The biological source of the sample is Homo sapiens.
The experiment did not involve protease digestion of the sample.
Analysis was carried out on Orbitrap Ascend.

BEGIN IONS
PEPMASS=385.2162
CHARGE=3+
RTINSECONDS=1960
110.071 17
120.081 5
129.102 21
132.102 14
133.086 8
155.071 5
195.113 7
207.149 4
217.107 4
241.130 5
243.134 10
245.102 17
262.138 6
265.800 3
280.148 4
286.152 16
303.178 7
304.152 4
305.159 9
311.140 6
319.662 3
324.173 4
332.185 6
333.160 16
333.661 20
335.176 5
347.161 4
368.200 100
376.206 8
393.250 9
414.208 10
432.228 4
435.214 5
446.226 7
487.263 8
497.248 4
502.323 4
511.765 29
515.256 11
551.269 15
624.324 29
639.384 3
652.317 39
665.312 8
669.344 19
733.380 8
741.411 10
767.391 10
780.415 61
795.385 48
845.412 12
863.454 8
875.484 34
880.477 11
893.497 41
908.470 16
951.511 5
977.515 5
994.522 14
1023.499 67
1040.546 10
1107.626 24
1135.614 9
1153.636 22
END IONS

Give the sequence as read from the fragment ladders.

Precursor m/z 385.2162, charge 3+, neutral mass 1152.627 Da.

The y ions, taken from the C-terminus, build up from water plus a proton (19.018):
y1 132.102: +113.084 = L/I
y? 502.323: +370.221 = a stretch that the mass alone does not identify
y? 639.384: +137.061 = H
From the last y ion up to MH+: 514.25 = a stretch that the mass alone does not identify

b ions: N-terminus first, starting mass one proton (1.007):
b2 286.152: +285.145 = a gap consistent with E + R, or V + W
b3 414.208: +128.056 = Q
b4 515.256: +101.048 = T
b5 652.317: +137.061 = H
b6 780.415: +128.098 = K
b7 893.497: +113.082 = L/I
MH+ - H2O - last b ion: 242.13 = a gap consistent with E + L/I, or K + N

Across the two ladders, b 893.497 to the complement of y 132.102: 129.04 = E

That gives <285.145>QTHKLEL; these steps do not settle the rest. Any L could be I.

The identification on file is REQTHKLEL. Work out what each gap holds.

Gap 285.145 -> RE (285.144)
The peptide's calculated mass is 1152.625 Da.

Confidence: high, 99%
Fragment assignments:
110.071	imm. H
132.102	y1+
243.134	y2-H2O+
286.152	b2+
414.208	b3+
487.263	a4+
497.248	b4-H2O+
502.323	y4+
515.256	b4+
624.324	a5+
639.384	y5+
652.317	b5+
780.415	b6+
875.484	b7-H2O+
893.497	b7+
1153.636	precursor+